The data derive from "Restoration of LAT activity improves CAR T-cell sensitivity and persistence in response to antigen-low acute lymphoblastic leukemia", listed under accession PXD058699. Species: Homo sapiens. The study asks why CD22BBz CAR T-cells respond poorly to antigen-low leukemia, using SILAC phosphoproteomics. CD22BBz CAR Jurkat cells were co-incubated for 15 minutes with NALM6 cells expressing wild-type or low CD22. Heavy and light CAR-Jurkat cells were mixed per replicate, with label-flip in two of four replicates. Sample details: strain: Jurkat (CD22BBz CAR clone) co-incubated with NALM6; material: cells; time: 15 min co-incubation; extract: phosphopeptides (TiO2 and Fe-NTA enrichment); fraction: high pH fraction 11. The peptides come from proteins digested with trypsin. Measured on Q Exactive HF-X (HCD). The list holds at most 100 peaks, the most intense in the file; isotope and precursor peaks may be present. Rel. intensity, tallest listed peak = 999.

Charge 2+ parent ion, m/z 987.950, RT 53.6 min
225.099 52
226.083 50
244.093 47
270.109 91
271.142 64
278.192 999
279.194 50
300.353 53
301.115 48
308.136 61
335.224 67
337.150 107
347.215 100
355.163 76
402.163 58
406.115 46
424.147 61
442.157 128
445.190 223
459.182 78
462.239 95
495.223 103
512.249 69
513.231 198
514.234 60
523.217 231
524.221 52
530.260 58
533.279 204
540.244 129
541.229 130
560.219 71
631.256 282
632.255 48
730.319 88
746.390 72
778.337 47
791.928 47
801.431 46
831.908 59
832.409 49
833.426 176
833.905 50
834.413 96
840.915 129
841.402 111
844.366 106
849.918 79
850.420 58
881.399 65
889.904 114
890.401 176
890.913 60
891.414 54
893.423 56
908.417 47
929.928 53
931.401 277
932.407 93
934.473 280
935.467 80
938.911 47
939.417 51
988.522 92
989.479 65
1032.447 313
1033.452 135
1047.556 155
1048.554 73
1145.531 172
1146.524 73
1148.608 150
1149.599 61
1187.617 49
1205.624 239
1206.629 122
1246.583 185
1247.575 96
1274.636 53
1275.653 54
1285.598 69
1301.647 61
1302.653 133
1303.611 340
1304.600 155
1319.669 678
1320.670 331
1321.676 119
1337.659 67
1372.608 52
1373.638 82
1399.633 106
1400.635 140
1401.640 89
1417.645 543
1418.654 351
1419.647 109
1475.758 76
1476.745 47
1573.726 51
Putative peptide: GTENGVNGTLTSNVADS(+79.97)PR(+6.02) (firm)
Modified residues: phosphorylation on S17 and a heavy SILAC label on R19
Molecular formula: C69[13C]6H126N25O35P
Theoretical neutral mass: 1973.8787 Da
Explained intensity: 69%
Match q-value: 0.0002
Protein match: Translocating chain-associated membrane protein 1 (TRAM1, Q15629)
Location: 349-367
Precursor neutral mass: 1973.885 Da
Residues whose order the peaks leave open: G1-N4, P18-R19
What each peak is: 226.083 is int EN-H2O; 244.093 is int EN; 270.109 is b3-H2O+; 271.142 is int NGV; 278.192 is y2+; 279.194 is y2+ M+1; 301.115 is int ENG; 347.215 is y3-H3PO4+; 402.163 is b4+; 442.157 is b5-NH3+; 445.190 is y3+; 459.182 is b5+; 462.239 is y4-H3PO4+; 533.279 is y5-H3PO4+; 540.244 is b6-H2O+; 541.229 is b6-NH3+; 560.219 is y4+; 631.256 is y5+; 632.255 is y5+ M+1; 730.319 is y6+; 746.390 is y7-H3PO4+; 833.426 is y8-H3PO4+; 844.366 is y7+; 931.401 is y8+; 932.407 is y8+ M+1; 934.473 is y9-H3PO4+; 1032.447 is y9+; 1033.452 is y9+ M+1; 1047.556 is y10-H3PO4+; 1048.554 is y10-H3PO4+ M+1; 1145.531 is y10+; 1146.524 is y10+ M+1; 1148.608 is y11-H3PO4+; 1205.624 is y12-H3PO4+; 1206.629 is y12-H3PO4+ M+1; 1246.583 is y11+; 1285.598 is y12-H2O+; 1303.611 is y12+; 1319.669 is y13-H3PO4+; 1320.670 is y13-H3PO4+ M+1; 1321.676 is y13-H3PO4+ M+2; 1399.633 is y13-H2O+; 1400.635 is y13-NH3+; 1401.640 is y13-NH3+ M+1; 1417.645 is y13+; 1418.654 is y13+ M+1; 1419.647 is y13+ M+2; 1475.758 is y15-H3PO4+; 1573.726 is y15+